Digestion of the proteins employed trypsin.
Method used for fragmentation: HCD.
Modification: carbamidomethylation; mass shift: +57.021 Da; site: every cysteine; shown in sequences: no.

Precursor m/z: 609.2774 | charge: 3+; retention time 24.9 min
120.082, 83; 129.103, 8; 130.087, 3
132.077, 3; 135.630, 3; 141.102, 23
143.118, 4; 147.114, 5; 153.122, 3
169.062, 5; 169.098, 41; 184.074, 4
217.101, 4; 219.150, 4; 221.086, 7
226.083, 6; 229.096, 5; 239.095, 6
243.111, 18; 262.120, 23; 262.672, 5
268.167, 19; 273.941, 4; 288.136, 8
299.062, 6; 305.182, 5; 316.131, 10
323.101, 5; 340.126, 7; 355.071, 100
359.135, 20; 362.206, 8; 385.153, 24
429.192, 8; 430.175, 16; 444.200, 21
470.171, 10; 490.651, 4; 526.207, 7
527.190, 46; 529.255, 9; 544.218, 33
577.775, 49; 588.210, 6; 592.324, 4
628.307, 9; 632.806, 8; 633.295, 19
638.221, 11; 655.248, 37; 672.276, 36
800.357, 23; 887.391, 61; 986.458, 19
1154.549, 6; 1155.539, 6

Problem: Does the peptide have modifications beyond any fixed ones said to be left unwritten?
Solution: Yes, the peptide bears cyclisation to pyroglutamate on the N-terminus.

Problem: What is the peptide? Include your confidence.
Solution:
- (-17.03)-QGFNNQPAVSGDEHGSAK, probability 0.99

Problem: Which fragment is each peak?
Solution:
147.114 → y1
305.182 → y3
362.206 → y4
628.307 → y6
800.357 → y8
887.391 → y9
444.200 → y9 2+
986.458 → y10
529.255 → y11 2+
1154.549 → y12
577.775 → y12 2+
169.062 → b2
316.131 → b3
430.175 → b4
544.218 → b5
672.276 → b6
129.103 → y1-H2O
130.087 → y1-NH3
632.806 → y13-H2O 2+
633.295 → y13-NH3 2+
526.207 → b5-H2O
527.190 → b5-NH3
655.248 → b6-NH3
288.136 → a3
141.102 → int PA-CO
169.098 → int PA
229.096 → int NN
243.111 → int NQ
262.120 → int FN
268.167 → int PAV
120.082 → F immonium

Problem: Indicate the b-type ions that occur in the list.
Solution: b2, b3, b4, b5 and b6.

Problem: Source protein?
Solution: Mediator of RNA polymerase II transcription subunit 12 (MED12, Q93074), residues 43 to 60.

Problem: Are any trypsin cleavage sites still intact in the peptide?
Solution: There are none.